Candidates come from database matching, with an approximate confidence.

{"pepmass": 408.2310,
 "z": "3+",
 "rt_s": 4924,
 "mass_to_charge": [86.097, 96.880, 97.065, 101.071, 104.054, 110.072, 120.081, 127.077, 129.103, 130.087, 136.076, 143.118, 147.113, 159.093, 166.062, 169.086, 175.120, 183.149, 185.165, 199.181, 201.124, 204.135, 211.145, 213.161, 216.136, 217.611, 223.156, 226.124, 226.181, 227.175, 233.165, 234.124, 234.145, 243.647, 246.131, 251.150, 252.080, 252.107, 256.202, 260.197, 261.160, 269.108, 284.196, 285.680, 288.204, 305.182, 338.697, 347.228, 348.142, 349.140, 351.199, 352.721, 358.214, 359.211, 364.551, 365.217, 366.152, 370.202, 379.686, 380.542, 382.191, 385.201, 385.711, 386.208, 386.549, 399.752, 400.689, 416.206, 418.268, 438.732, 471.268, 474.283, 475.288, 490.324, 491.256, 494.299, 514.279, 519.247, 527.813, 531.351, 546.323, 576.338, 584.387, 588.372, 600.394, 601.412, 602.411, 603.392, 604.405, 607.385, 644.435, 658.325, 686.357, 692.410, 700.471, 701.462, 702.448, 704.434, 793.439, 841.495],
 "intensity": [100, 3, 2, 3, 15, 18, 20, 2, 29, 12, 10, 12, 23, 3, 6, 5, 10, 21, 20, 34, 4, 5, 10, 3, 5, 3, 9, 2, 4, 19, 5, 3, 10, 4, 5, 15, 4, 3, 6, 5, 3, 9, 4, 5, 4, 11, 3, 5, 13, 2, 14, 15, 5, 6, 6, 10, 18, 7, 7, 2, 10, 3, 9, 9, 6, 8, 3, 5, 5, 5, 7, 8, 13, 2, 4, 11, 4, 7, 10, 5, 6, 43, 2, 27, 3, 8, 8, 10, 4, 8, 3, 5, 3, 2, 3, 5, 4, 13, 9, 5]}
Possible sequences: {"MHLHPLFLSK": "very strong"}
PTMs: none
Formula: C58H91N15O12S
Share of listed intensity explained: 36%
Cleavages seen: 9 of 9
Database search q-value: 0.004
Protein's organism: Saccharomyces cerevisiae
Measured neutral mass: 1221.671 Da
Termini: one end was not made by the enzyme
Order taken from the database: none
Assigned peaks: 86.097 L/I immonium | 104.054 M immonium | 110.072 H immonium | 120.081 F immonium | 129.103 y1-H2O | 130.087 y1-NH3 | 147.113 y1 | 216.136 y2-H2O | 234.145 y2 | 269.108 b2 | 347.228 y3 | 352.721 y6++ | 358.214 internal-PLF | 364.551 y9+++ | 382.191 b3 | 438.732 b7++ | 491.256 a4 | 494.299 y4 | 519.247 b4 | 546.323 y9++ | 607.385 y5 | 704.434 y6 | 841.495 y7

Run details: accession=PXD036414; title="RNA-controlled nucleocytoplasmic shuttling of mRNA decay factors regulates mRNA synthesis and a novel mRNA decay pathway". Source organism: Saccharomyces cerevisiae. Conditions of this sample: treatment: anti-FLAG pull-down (bait Xrn1-FLAG); extract: SDS-PAGE in-gel tryptic digest. The protease here was trypsin. Fragmentation by HCD; spectra measured on Q Exactive.